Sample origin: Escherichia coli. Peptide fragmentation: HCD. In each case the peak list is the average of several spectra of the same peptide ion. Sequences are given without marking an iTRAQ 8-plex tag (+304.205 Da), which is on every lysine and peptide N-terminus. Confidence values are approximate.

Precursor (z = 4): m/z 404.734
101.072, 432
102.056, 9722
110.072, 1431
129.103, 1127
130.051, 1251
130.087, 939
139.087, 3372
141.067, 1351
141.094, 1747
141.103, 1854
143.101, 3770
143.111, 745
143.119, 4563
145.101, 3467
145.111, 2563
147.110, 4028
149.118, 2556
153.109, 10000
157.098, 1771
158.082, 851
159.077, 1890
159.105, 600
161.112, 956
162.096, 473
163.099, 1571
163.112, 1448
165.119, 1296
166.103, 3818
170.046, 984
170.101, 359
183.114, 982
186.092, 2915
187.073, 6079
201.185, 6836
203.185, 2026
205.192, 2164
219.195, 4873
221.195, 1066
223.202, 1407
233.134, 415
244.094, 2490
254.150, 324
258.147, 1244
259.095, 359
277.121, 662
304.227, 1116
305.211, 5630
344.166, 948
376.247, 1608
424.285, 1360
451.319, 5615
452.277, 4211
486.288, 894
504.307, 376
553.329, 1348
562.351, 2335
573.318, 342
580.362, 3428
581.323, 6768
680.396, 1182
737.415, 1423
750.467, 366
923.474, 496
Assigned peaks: 451.319 -> y1; 580.362 -> y2; 750.467 -> y4; 452.277 -> b1; 581.323 -> b2; 680.396 -> b3; 737.415 -> b4; 923.474 -> b6; 562.351 -> y2-H2O; 424.285 -> a1; 553.329 -> a2; 102.056 -> imm E; 305.211 -> whole tag
Best candidate: FEVGEGIEK (99%)
Modifications: only the fixed ones; Formula: C59[13C]14H118N16[15N]2O22; Source protein: Elongation factor Ts (tsf, P0A6P1); Position in protein: 259-267; Residues the ladder does not order: none